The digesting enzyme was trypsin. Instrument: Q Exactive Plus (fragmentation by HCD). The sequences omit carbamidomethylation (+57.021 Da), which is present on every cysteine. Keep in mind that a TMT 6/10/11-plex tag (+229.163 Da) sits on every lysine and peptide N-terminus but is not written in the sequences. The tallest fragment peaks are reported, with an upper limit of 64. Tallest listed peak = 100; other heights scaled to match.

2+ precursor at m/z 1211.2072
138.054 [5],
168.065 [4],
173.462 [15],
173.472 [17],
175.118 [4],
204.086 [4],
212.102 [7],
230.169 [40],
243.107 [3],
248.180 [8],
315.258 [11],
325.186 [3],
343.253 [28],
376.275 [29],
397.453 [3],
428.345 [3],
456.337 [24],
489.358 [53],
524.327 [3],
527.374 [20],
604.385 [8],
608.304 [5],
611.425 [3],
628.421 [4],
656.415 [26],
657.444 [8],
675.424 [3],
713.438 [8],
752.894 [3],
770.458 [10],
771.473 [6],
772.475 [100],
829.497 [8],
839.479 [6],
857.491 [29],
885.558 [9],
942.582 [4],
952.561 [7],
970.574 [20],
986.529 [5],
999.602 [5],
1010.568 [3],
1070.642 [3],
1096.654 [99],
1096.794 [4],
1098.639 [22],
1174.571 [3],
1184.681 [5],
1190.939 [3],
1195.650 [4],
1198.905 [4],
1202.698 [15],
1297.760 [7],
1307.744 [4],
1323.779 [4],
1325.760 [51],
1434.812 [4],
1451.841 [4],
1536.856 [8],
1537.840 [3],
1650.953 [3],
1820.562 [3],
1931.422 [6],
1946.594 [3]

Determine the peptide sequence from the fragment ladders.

The precursor's neutral mass is 2420.400 Da, given m/z 1211.2072 and charge 2+.

y series, C-terminal end first, starting from the mass of water plus a proton (19.018):
y1 376.275: +357.257 = K(+229.16)
y2 489.358: +113.083 = L/I
y3 604.385: +115.027 = D
y4 675.424: +71.039 = A
y5 772.475: +97.051 = P
y6 885.558: +113.083 = L/I
y7 999.602: +114.044 = N
y8 1096.654: +97.052 = P
y10 1323.779: +227.125 = a gap consistent with A + R, or L/I + N, or Q + V
y11 1451.841: +128.062 = Q
Subtracting the last y ion from MH+: 969.57 = an unassigned stretch

Stepping through the b ions from the N-terminus, beginning from a proton (1.007):
b1 343.253: +342.246 = L/I with the terminal +229.16
b2 456.337: +113.084 = L/I
b3 527.374: +71.037 = A
b4 656.415: +129.041 = E
b5 713.438: +57.023 = G
b6 770.458: +57.020 = G
b7 857.491: +87.033 = S
b8 970.574: +113.083 = L/I
b9 1098.639: +128.065 = Q
b11 1325.760: +227.121 = a gap consistent with A + R, or L/I + N, or Q + V
b13 1536.856: +211.096 = a gap consistent with N + P

Together the steps give LLAEGGSLQ<227.121>PNLPADLK, with each open stretch written as its mass. Leu and Ile weigh the same, so both are written L.

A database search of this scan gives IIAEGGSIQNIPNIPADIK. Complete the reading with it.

NI accounts for the 227.121 gap (calc. 227.127).
Total: 2420.404 Da calculated, 2420.400 Da from the precursor.

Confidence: 99%
Peaks accounted for: 772.475: y5; 1096.654: y8; 489.358: y2; 1325.760: b11; 230.169: whole tag; 376.275: y1; 857.491: b7; 343.253: b1; 656.415: b4; 456.337: b2; 1098.639: b9; 527.374: b3; 970.574: b8; 1202.698: prec-NH3++; 315.258: a1; 770.458: b6; 885.558: y6; 1536.856: b13; 604.385: y3; 829.497: a7; 713.438: b5; 1297.760: a11; 212.102: int(PN); 952.561: b8-H2O; 839.479: b7-H2O; 608.304: int(PNIPAD); 999.602: y7; 1323.779: y10; 628.421: a4; 1195.650: b10-NH3; 942.582: a8; 1451.841: y11; 1434.812: y11-NH3; 1307.744: b11-H2O; 1070.642: a9; 428.345: a2; 243.107: int(QN); 675.424: y4; 325.186: int(NIP)